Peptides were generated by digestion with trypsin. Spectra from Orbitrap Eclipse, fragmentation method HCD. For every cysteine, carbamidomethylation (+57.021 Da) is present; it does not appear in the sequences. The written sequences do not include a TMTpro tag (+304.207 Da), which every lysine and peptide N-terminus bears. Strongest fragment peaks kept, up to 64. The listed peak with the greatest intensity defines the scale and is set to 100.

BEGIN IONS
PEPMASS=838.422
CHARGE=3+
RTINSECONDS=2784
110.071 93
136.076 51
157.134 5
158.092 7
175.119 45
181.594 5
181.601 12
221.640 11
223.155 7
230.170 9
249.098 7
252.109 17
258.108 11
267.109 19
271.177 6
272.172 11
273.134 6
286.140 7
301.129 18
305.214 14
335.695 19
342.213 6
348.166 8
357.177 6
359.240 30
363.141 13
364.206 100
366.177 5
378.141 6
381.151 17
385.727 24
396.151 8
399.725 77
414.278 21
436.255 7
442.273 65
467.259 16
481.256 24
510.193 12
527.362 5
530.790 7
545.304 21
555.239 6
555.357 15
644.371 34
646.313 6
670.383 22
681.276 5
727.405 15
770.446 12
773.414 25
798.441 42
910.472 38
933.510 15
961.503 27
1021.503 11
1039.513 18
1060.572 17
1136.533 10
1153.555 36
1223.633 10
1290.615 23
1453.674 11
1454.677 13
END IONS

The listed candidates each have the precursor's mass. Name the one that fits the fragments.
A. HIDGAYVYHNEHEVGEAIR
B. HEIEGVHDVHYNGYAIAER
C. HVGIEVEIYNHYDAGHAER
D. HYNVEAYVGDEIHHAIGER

A

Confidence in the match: confident
Identified fragments: 110.071 imm(H), 136.076 imm(Y), 158.092 y1-17, 175.119 y1, 221.640 b1^2, 249.098 internal EH-18, 252.109 internal HN, 258.108 internal GEA, 267.109 internal EH, 271.177 y2-17, 273.134 internal YH-28, 286.140 internal IDG, 301.129 internal YH, 305.214 intact tag, 335.695 b3^2, 342.213 y3-17, 348.166 internal HEV-18, 357.177 internal IDGA, 359.240 y3, 363.141 internal HNE-18, 364.206 b4^2, 366.177 internal HEV, 378.141 internal EHE-18, 381.151 internal HNE, 396.151 internal EHE, 399.725 b5^2, 414.278 a1, 442.273 b1, 481.256 b6^2, 510.193 internal NEHE, 527.362 a2, 530.790 b7^2, 545.304 y5, 555.357 b2, 644.371 y6, 670.383 b3, 727.405 b4, 770.446 a5, 773.414 y7, 798.441 b5, 910.472 y8, 933.510 a6, 961.503 b6, 1021.503 y9-18, 1039.513 y9, 1060.572 b7, 1136.533 y10-17, 1153.555 y10, 1223.633 b8, 1290.615 y11, 1453.674 y12, 1454.677 y12+i